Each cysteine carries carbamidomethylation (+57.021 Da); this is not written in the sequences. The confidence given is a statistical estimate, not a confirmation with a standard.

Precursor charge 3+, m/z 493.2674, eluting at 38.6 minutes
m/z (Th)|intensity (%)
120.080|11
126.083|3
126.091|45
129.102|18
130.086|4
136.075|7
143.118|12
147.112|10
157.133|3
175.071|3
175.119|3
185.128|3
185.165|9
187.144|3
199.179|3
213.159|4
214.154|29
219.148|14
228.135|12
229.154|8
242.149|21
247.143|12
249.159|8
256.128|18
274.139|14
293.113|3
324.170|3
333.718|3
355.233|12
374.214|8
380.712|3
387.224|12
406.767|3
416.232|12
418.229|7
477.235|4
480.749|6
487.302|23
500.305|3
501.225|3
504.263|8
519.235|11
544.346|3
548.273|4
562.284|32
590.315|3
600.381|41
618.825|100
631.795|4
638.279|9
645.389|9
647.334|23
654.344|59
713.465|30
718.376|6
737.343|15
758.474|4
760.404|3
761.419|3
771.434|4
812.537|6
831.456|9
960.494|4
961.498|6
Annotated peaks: y1 (147.11), y4 (519.24), y6 2+ (380.71), y8 (960.49), y8 2+ (480.75), y9 2+ (562.28), y10 2+ (618.83), y11 2+ (654.34), b2 (242.15), b3 (355.23), b5 (647.33), b5 2+ (324.17), b6 (718.38), b7 (831.46), b7 2+ (416.23), y1-H2O (129.10), y1-NH3 (130.09), y4-H2O (501.23), a1 (143.12), a2 (214.15), int(AL-CO) (157.13), int(AL) (185.13), int(YE) (293.11), int(ALYE) (477.24), imm(Y) (136.08)
Peptide call: (ac)-KALYEALKENEK (likely); else K(ac)ALYEALKENEK (long shot)
Neutral mass: 1476.780 Da

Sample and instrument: The sample analysed here came from Homo sapiens. Protease: trypsin. The method of fragmentation was HCD.